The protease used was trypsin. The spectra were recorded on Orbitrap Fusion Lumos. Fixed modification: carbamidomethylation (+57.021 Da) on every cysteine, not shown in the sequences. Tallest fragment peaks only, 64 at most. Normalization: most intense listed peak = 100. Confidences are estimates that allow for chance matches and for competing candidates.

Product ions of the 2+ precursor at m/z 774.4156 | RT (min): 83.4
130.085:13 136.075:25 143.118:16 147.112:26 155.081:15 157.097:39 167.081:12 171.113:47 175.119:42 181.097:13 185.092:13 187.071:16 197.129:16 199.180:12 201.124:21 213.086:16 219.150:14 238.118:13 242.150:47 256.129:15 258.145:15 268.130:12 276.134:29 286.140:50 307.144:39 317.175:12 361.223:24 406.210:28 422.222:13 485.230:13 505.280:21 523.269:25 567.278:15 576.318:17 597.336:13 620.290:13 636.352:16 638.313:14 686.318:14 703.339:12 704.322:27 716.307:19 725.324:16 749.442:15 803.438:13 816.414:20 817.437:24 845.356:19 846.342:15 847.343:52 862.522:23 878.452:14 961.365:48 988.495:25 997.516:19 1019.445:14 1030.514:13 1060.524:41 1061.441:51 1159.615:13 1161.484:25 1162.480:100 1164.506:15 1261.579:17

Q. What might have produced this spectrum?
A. IGAFVAADNLAVVCK [99%]

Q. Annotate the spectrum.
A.
m/z 130.085: y1-NH3
m/z 143.118: a2
m/z 147.112: y1
m/z 171.113: b2
m/z 242.150: b3
m/z 307.144: y2
m/z 406.210: y3
m/z 505.280: y4
m/z 576.318: y5
m/z 803.438: y7
m/z 1159.615: y11

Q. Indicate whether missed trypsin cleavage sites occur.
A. None.

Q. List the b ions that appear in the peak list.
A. b2 and b3.

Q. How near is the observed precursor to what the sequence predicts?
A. Expected m/z 774.4162; deviation -0.7 ppm.

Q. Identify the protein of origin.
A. Serine/threonine-protein phosphatase 2A activator (g.17393, A0A1B6EL82, Cuerna arida), residues 166 to 180.